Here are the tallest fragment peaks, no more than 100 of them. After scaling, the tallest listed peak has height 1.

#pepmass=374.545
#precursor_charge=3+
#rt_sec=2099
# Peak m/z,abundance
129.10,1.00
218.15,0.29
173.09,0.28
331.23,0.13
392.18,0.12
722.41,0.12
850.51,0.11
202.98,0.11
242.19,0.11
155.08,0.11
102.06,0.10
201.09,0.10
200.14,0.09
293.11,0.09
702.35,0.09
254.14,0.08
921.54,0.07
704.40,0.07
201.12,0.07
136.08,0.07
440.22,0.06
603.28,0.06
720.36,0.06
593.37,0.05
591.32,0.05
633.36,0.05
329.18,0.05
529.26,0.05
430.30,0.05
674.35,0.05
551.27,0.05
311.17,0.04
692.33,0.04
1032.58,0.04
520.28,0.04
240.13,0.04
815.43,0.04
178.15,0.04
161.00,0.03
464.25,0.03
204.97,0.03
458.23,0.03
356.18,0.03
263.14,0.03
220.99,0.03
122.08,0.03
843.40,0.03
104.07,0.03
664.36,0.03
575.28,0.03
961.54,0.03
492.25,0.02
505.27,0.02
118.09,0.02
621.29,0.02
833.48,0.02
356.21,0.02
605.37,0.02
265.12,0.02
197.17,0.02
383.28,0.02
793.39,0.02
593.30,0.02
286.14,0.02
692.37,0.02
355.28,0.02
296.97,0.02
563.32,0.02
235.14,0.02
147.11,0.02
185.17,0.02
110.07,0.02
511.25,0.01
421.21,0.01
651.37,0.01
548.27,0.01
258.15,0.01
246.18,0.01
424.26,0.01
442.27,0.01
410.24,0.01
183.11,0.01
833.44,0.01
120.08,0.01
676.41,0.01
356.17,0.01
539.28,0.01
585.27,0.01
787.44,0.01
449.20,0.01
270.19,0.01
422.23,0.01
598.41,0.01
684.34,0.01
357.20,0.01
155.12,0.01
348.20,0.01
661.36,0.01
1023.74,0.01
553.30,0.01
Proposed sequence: AEAKEYVIKA (confidence 0.99)
Molecular formula: C51H84N12O16 | Neutral mass: 1120.613 Da | Stretches of unproven order: A1-E2
Peak identities: 102.06 [E immonium], 136.08 [Y immonium], 173.09 [a(2)], 200.14 [y(2)-H2O], 201.09 [b(2)], 201.12 [y(2)-NH3], 218.15 [y(2)], 311.17 [int. EAK-H2O], 329.18 [int. EAK], 331.23 [y(3)], 392.18 [int. EYV], 421.21 [int. KEY], 430.30 [y(4)], 458.23 [int. EAKE], 492.25 [int. AKEY], 505.27 [int. EYVI], 511.25 [b(5)-H2O], 520.28 [int. KEYV], 529.26 [b(5)], 593.37 [y(5)], 692.33 [b(6)], 704.40 [y(6)-H2O], 722.41 [y(6)], 833.48 [y(7)-NH3], 850.51 [y(7)], 921.54 [y(8)], 1032.58 [b(9)]

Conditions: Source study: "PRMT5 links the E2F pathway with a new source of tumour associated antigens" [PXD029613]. Species of origin: Homo sapiens. Conditions of this sample: strain: HCT116; material: colon cancer cells. No enzymatic digestion preceded the measurement of these peptides. Instrument of acquisition: Orbitrap Fusion Lumos.